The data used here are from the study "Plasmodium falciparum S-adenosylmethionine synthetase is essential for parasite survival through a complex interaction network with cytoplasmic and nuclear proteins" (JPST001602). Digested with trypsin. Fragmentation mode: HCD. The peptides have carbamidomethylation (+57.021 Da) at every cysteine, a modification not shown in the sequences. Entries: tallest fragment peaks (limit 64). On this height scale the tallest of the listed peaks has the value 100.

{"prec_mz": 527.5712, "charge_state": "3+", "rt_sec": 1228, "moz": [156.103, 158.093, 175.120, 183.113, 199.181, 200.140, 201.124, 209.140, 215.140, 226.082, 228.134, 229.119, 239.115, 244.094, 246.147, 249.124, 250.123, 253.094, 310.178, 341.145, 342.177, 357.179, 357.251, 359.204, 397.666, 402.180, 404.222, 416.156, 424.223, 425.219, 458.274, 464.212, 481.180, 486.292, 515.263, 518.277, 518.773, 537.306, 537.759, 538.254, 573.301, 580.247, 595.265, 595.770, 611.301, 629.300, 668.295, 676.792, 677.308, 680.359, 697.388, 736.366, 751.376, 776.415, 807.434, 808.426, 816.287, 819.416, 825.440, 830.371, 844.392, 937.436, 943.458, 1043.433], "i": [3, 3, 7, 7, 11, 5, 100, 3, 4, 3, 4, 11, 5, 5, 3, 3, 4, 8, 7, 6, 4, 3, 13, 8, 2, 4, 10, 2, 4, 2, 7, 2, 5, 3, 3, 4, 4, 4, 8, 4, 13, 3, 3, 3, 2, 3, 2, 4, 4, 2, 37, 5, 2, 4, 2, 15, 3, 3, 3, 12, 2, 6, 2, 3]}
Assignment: DLYDHGDNNLNYK 99%
Mods: none | Chemical formula: C68H97N19O25 | Calculated monoisotopic mass: 1579.6903 Da | Error: +0.9 ppm | Measured neutral mass: 1579.692 Da
Peak annotations: 310.178 -> y2, 424.223 -> y3, 537.306 -> y4, 937.436 -> y8, 537.759 -> y9++, 595.265 -> y10++, 676.792 -> y11++, 229.119 -> b2, 668.295 -> y11-NH3++, 201.124 -> a2, 342.177 -> internal NNL, 416.156 -> internal YDH, 595.770 -> y10++ M+1
Likely co-fragmented peptide: DIQPNEPLK, 2+, precursor 527.28. Ions: 357.179 -> b3, 357.251 -> y3, 486.292 -> y4, 697.388 -> y6